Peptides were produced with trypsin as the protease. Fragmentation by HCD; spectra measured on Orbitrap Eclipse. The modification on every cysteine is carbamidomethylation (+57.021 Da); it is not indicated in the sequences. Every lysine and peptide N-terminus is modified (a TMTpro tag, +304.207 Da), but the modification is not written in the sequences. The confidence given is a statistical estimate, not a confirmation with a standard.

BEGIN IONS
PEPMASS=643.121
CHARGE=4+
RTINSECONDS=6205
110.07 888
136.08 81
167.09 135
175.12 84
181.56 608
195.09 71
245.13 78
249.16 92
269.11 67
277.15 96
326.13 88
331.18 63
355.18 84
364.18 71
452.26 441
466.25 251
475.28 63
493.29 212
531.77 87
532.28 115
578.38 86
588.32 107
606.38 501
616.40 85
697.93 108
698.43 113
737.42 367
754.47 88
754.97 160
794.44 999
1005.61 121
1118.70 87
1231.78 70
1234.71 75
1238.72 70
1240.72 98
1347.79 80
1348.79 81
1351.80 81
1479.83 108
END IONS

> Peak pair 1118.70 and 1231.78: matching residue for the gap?
Between the peaks lies a gap of 113.08, matching leucine or isoleucine (L/I), for which the residue mass is 113.08.

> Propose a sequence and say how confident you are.
STLMGHMLYLLGNINKR
Match confidence: 0.99

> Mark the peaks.
175.12 y1; 1005.61 y6; 1118.70 y7; 1231.78 y8; 616.40 y8 2+; 697.93 y9 2+; 754.47 y10 2+; 493.29 b2; 606.38 b3; 737.42 b4; 794.44 b5; 466.25 b6 2+; 531.77 b7 2+; 588.32 b8 2+; 475.28 b2-H2O; 578.38 a3; 167.09 internal GH-CO; 195.09 internal GH; 245.13 internal LM; 249.16 internal LY-CO; 269.11 internal HM; 277.15 internal LY; 326.13 internal MGH; 110.07 imm. H; 136.08 imm. Y; 698.43 y9 2+ isotope; 754.97 y10 2+ isotope